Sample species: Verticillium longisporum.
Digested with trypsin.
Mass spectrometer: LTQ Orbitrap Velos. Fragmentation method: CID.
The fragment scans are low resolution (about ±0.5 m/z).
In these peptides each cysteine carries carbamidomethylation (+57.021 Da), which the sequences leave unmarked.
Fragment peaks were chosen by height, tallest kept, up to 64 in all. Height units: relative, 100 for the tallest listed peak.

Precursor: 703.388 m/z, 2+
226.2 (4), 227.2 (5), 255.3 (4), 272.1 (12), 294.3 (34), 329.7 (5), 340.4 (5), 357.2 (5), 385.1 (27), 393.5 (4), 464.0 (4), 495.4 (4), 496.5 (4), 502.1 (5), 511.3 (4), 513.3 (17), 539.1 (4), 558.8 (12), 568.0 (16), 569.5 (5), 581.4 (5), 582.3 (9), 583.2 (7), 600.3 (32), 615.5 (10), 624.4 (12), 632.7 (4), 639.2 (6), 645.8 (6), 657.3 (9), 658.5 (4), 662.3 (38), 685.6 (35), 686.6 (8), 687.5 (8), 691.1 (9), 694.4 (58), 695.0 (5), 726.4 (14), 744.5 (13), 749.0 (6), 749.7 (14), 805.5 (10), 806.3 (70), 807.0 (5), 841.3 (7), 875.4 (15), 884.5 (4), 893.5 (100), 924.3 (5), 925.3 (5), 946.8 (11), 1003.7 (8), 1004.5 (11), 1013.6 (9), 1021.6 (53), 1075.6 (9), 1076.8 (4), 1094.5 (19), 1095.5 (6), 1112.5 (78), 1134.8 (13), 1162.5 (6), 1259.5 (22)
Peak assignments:
* 294.3 = y2
* 662.3 = y6
* 749.7 = y7
* 806.3 = y8
* 893.5 = y9
* 1021.6 = y10
* 511.3 = y10^2
* 1134.8 = y11
* 568.0 = y11^2
* 624.4 = y12^2
* 272.1 = b3
* 385.1 = b4
* 513.3 = b5
* 600.3 = b6
* 657.3 = b7
* 744.5 = b8
* 841.3 = b9
* 1013.6 = b11
* 1112.5 = b12
* 1259.5 = b13
* 875.4 = y9-H2O
* 1004.5 = y10-NH3
* 558.8 = y11-H2O^2
* 615.5 = y12-H2O^2
* 495.4 = b5-H2O
* 582.3 = b6-H2O
* 639.2 = b7-H2O
* 726.4 = b8-H2O
* 1094.5 = b12-H2O
* 357.2 = a4
* 694.4 = prec-H2O^2
* 658.5 = b7 isotope
ID: SAILQSGSPTAVFK [near certain, 99%]
Mods: none
Molecular formula: C63H104N16O20
Calculated monoisotopic mass: 1404.7613 Da
Matched intensity: 78%
Bond coverage: 11 of 13
Measured neutral mass: 1404.761 Da
Order taken from the database: S1-A2, T10-A11